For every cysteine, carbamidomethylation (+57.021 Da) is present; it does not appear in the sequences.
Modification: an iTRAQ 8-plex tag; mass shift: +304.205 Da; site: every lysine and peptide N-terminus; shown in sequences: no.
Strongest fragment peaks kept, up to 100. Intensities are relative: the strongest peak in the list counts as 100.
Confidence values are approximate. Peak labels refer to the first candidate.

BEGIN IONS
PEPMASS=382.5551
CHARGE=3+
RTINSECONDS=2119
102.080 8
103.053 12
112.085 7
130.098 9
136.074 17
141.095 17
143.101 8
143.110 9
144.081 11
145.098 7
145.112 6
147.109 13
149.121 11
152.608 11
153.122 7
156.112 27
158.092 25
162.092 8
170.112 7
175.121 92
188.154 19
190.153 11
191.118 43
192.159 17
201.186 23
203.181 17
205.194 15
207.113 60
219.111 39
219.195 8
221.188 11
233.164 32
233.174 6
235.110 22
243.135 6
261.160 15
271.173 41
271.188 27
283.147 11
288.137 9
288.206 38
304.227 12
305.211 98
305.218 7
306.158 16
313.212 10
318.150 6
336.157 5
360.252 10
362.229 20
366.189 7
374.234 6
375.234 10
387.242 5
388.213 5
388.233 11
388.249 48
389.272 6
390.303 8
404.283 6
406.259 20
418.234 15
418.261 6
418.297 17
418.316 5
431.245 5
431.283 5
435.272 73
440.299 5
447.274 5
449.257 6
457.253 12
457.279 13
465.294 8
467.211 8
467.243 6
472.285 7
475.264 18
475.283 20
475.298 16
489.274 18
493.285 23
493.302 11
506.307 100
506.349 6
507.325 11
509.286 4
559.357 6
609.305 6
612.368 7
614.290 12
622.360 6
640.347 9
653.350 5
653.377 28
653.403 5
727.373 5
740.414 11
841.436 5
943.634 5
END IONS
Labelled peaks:
175.121: y1 +R
288.206: y2 +L
435.272: y3 +F
506.307: y4 +A
653.377: y5 +F
740.414: y6 +S
406.259: b1 +T
493.285: b2 +S
158.092: y1-NH3
271.173: y2-NH3
489.274: y4-NH3
475.283: b2-H2O
622.360: b3-H2O
465.294: a2
612.368: a3
305.211: tag ion
Peptide call: TSFAFLR
Conf.: 0.99
Chemical formula: C47[13C]7H84N13[15N]O13
Monoisotopic mass: 1144.6547 Da
Matched intensity: 37%
Backbone bonds with an ion: 6 of 6
Protein: Protein-serine/threonine kinase (PDK4, A0ABI7WAR2)
Protein's organism: Felis catus
Stretches of unproven order: none

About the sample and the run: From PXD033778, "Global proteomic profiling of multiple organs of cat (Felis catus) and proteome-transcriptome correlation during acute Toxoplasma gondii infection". Species sampled: Felis catus. Enzymatic digestion was performed using trypsin. The spectra were recorded on TripleTOF 5600.